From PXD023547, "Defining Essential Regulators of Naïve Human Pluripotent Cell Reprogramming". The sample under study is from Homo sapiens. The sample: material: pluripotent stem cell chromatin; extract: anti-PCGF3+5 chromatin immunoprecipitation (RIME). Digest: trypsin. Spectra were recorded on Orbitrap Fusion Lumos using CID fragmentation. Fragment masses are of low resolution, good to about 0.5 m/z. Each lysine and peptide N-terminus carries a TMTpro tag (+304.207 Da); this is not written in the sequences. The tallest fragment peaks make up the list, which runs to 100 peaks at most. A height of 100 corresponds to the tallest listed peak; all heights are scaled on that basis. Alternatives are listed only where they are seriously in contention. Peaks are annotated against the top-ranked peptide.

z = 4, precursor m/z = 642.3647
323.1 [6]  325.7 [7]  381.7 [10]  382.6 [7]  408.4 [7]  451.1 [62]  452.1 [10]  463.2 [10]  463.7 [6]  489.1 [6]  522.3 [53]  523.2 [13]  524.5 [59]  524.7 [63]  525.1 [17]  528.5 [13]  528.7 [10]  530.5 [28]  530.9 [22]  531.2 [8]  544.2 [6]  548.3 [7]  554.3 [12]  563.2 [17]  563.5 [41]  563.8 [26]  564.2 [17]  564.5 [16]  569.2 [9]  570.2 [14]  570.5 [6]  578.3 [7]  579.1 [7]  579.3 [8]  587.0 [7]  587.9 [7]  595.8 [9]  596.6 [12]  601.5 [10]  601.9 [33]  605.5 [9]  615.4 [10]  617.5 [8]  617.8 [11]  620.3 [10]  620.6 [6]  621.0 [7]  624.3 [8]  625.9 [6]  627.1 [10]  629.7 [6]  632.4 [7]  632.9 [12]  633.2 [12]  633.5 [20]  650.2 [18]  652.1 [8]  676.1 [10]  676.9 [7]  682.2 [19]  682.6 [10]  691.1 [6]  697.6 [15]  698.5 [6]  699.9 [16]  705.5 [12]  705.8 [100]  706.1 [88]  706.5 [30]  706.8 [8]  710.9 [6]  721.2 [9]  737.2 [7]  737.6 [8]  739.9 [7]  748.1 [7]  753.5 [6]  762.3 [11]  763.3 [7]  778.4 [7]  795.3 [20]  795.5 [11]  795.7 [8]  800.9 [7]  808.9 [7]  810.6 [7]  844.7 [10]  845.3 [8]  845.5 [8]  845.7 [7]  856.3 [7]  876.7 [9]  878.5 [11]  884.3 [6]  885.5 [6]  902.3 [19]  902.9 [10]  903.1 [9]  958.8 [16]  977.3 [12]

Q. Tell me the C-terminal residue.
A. The residue is lysine (K).

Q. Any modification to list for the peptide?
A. No, none to report.

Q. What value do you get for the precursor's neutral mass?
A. It comes to 2565.430 Da, via (m/z − 1.00728) × 4.

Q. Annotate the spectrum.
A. 451.1 [y1] | 452.1 [y1 isotope] | 522.3 [y2] | 523.2 [y2 isotope] | 528.5 [b7 2+] | 579.3 [b8 2+] | 650.2 [y3] | 705.8 [y7 2+] | 762.3 [b5] | 795.3 [b9 2+] | 844.7 [b10 2+] | 878.5 [y5] | 902.9 [y10 2+ or b11 2+] | 977.3 [y6]

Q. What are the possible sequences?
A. DVDGAYMTKVDLQAK (prob. 0.99)

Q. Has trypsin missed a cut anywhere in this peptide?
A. 1, C-terminal to K9.